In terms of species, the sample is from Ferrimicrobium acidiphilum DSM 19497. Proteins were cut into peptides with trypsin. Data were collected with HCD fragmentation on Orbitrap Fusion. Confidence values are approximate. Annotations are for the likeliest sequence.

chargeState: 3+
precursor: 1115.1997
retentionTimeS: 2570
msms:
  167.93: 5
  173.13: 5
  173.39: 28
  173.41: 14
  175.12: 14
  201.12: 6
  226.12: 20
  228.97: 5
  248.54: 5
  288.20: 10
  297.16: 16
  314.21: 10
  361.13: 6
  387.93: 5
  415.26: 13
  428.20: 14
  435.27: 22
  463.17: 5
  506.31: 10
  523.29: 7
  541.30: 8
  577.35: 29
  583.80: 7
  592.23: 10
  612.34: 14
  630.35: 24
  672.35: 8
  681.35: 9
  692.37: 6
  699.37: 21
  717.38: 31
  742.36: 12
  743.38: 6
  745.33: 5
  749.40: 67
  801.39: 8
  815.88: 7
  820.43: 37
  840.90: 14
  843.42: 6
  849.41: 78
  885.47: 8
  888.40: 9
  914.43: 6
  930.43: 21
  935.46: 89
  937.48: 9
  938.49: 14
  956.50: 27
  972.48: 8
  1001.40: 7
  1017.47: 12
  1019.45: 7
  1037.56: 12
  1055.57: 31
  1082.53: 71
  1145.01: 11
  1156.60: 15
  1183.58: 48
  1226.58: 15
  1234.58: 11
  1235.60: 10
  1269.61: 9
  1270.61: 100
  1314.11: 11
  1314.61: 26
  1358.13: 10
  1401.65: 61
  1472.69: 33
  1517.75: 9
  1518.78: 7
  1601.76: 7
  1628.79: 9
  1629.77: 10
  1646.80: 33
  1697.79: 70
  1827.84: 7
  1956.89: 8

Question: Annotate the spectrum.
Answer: 175.12: y1, 288.20: y2, 435.27: y3, 506.31: y4, 577.35: y5, 692.37: y6, 749.40: y7, 820.43: y8, 935.46: y9, 1082.53: y10, 1183.58: y11, 1270.61: y12, 1401.65: y13, 1472.69: y14, 1697.79: y16, 849.41: y16++, 1145.01: y21++, 1314.11: y25++, 1628.79: y32++, 201.12: b2, 314.21: b3, 415.26: b4, 630.35: b7, 717.38: b8, 885.47: b10, 956.50: b11, 1055.57: b12, 1517.75: b16, 1646.80: b17, 541.30: b6-H2O, 612.34: b7-H2O, 699.37: b8-H2O, 938.49: b11-H2O, 1037.56: b12-H2O, 173.13: a2, 226.12: int. PQ, 297.16: int. PQA, 428.20: int. PQAM, 1314.61: y25++ 13C

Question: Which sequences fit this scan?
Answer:
* SLITSGASPAAVTTMEEPQAMSTFN[Deamidated]AGDAAFLR | very high

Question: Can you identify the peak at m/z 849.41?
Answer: The ion observed at m/z 849.41 is y16++. It represents the last 16 residues (PQAMSTFNAGDAAFLR), charge 2+.

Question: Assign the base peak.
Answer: The annotation at m/z 1270.61 is y12, which stands for the last 12 residues (STFNAGDAAFLR), charge 1+.